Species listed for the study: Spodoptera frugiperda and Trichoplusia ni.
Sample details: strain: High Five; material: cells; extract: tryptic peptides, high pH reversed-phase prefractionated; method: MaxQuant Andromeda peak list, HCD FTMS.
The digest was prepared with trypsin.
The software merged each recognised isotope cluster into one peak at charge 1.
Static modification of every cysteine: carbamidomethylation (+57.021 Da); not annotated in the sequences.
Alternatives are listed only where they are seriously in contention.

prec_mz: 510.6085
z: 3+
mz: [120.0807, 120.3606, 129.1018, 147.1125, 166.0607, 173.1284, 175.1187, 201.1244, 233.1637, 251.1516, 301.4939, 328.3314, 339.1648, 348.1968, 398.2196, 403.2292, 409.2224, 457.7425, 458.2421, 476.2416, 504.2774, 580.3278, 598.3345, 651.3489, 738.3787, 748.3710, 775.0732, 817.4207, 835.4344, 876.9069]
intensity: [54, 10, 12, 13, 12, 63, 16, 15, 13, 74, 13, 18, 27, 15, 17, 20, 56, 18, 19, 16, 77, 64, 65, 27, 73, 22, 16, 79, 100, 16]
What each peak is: y1 at 175.1187, y3 at 403.2292, y4 at 504.2774, y5 at 651.3489, y6 at 738.3787, y7 at 835.4344, b2 at 251.1516, b3 at 398.2196, b5 at 598.3345, b6(2+) at 348.1968, y7-H2O at 817.4207, y8-H2O(2+) at 457.7425, b5-H2O at 580.3278, internal LS-CO at 173.1284, internal LS at 201.1244, imm. F at 120.0807, y8-H2O(2+) M+1 at 458.2421
ID: LHFLSPPSFTVER (99%)
Formula: C72H108N18O19
Precursor error: -0.1 ppm
Matched intensity: 77%
Bonds covered: 9 of 12
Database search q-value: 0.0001
Protein match: Nuclear pore complex protein Nup88 (LOC113502744, A0A7E5WHL4)
Position in protein: 72-84
Precursor neutral mass: 1528.804 Da
Order taken from the database: L1-H2, L4-S5, V11-E12